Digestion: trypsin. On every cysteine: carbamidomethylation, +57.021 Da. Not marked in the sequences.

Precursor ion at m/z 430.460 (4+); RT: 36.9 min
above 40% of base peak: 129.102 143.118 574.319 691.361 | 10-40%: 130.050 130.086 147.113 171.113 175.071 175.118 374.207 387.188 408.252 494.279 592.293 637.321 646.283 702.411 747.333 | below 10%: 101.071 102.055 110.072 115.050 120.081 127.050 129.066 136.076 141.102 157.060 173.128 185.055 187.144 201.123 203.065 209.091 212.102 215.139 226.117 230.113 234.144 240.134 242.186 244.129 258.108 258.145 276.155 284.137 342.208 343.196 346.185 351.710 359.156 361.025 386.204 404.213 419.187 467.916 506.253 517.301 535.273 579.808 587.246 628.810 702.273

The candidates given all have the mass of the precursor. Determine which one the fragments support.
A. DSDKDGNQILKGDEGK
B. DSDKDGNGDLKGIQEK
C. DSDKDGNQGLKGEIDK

Choose B, DSDKDGNGDLKGIQEK. Ion matches (b and y): 8 for A, 15 for B and 8 for C.

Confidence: 0.99
Fragment ions: 101.07 is immonium Q, 102.06 is immonium E, 129.10 is y1-H2O+, 130.09 is y1-NH3+, 147.11 is y1+, 175.07 is a2+, 185.06 is b2-H2O+, 203.07 is b2+, 258.15 is y2-H2O+, 276.16 is y2+, 343.20 is y6-NH3++, 351.71 is y6++, 359.16 is internal DKD, 386.20 is y3-H2O+, 387.19 is y3-NH3+, 404.21 is y3+, 408.25 is y7++, 467.92 is y13+++, 494.28 is y9++, 506.25 is y14+++, 517.30 is y4+, 535.27 is y15+++, 574.32 is y5+, 579.81 is y11++, 628.81 is y12-NH3++, 637.32 is y12++, 702.41 is y6+